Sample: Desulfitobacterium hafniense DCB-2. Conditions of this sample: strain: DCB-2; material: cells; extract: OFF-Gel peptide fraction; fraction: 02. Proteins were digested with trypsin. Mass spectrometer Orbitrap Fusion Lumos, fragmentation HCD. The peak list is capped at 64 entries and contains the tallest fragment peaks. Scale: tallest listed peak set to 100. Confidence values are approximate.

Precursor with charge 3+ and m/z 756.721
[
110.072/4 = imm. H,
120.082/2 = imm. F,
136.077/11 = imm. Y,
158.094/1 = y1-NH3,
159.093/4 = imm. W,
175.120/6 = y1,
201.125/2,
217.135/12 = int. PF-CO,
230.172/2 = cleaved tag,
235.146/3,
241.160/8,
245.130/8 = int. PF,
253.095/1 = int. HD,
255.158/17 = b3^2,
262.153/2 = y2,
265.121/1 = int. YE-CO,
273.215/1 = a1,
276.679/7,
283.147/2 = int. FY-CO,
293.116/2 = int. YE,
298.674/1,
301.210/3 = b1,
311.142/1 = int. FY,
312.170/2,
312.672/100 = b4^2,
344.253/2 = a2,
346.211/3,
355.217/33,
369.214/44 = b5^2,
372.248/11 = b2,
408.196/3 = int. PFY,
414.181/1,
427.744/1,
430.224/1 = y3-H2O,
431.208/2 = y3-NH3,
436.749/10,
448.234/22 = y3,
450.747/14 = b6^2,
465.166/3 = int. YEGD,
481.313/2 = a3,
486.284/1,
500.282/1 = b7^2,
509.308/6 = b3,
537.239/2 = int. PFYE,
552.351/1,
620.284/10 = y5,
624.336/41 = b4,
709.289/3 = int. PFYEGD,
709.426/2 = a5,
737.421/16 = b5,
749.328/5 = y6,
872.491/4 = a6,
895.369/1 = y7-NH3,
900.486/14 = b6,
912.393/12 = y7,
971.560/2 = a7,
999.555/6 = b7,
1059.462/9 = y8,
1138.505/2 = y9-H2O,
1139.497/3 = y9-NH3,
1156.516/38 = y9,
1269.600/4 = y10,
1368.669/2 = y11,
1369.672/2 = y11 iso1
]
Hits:
* (+229.16)-AAHDIYVIPFYEGDWSR 99%
Elemental formula: C104[13C]4H151N24[15N]O29 | Monoisotopic mass: 2267.1214 Da | Matched intensity: 86% | Backbone bonds with an ion: 15 of 16 | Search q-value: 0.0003 | From protein: Uroporphyrinogen decarboxylase (URO-D) domain-containing protein (Dhaf_0721, B8FVZ9) | Position in protein: 273-289 | Organism: Desulfitobacterium hafniense | Cleavage: one end was not made by the enzyme